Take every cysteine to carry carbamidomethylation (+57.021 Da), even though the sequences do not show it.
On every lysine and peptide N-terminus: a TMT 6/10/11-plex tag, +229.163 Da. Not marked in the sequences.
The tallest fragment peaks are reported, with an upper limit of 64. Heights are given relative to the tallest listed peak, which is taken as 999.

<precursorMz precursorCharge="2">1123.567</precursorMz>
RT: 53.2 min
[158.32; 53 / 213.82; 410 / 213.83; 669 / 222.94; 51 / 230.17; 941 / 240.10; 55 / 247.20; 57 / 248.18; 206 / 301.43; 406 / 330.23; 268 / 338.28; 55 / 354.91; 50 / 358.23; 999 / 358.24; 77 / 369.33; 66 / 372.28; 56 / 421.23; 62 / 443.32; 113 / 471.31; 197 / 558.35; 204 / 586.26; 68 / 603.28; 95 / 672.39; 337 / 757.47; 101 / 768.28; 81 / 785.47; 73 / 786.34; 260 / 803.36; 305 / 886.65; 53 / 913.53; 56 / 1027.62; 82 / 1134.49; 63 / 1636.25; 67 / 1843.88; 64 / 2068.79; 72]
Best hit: QISNLQQSISDAEQRGEN [0.90]
Elemental formula: C88[13C]4H153N28[15N]O36
Calculated monoisotopic mass: 2245.1138 Da
Observed mass: 2245.119 Da
Termini: one end was not made by the enzyme
Residues whose order the peaks leave open: Q7-D11, A12-E13, Q14-N18
Identified fragments: {"603.28": "y5", "803.36": "y7", "358.23": "b1", "471.31": "b2", "558.35": "b3", "672.39": "b4", "785.47": "b5", "913.53": "b6", "586.26": "y5-NH3", "786.34": "y7-NH3", "330.23": "a1", "443.32": "a2", "757.47": "a5", "230.17": "tag ion"}

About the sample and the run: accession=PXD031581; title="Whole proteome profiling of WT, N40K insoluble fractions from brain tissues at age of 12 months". Taxon: Mus musculus. The sample: run type: fraction series; material: hippocampus; time: 12 months of age; extract: RIPA-insoluble fraction (8 M urea, 2% SDS); tmt mix: wild type and N40K transgenic; fraction: 35. Peptides were generated by digestion with trypsin. MS2 spectra: HCD, acquired on Q Exactive HF.